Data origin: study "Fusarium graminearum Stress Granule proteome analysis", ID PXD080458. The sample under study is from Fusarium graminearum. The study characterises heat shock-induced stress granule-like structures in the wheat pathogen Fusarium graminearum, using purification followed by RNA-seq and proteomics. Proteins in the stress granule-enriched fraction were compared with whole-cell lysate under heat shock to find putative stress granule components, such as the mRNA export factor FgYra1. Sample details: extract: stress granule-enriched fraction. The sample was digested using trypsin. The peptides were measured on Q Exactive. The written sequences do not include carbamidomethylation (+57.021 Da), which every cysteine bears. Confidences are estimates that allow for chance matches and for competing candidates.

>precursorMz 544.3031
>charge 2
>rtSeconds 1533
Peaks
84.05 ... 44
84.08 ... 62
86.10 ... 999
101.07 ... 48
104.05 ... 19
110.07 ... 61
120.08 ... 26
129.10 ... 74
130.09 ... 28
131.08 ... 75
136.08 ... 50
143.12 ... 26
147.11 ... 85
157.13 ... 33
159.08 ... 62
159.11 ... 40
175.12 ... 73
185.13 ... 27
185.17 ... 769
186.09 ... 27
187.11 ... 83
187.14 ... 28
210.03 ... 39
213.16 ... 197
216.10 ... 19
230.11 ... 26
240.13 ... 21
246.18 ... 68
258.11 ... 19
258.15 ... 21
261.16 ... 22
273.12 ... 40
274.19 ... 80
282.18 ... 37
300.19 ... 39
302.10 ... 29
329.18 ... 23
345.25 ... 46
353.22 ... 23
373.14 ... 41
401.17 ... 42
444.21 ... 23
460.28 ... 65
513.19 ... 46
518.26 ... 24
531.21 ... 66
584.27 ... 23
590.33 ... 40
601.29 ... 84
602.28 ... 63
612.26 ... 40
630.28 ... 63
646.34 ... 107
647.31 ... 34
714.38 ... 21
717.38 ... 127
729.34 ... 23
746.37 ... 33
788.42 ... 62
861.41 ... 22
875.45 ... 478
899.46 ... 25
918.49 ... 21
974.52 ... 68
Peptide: IVSAAGEDVVK
Chance of being right: 99%
Elemental formula: C47H82N12O17 | Monoisotopic mass: 1086.5921 Da | Explained intensity: 75% | Cleavages seen: 9 of 10 | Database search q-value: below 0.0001 | Measured neutral mass: 1086.592 Da
Ions assigned:
84.05 E-H2O immonium
84.08 K-NH3 immonium
86.10 L/I immonium
129.10 y(1)-H2O
130.09 y(1)-NH3
131.08 int(SA-CO)
147.11 y(1)
159.08 int(SA)
159.11 int(VS-CO)
185.17 a(2)
187.11 int(VS)
213.16 b(2)
230.11 int(SAA)
240.13 int(VSA-H2O)
246.18 y(2)
258.11 int(AGE)
258.15 int(VSA)
282.18 b(3)-H2O
300.19 b(3)
302.10 int(GED)
329.18 int(VSAA)
345.25 y(3)
353.22 b(4)-H2O
373.14 int(AGED)
401.17 int(GEDV)
460.28 y(4)
646.34 y(6)
717.38 y(7)
788.42 y(8)
875.45 y(9)
974.52 y(10)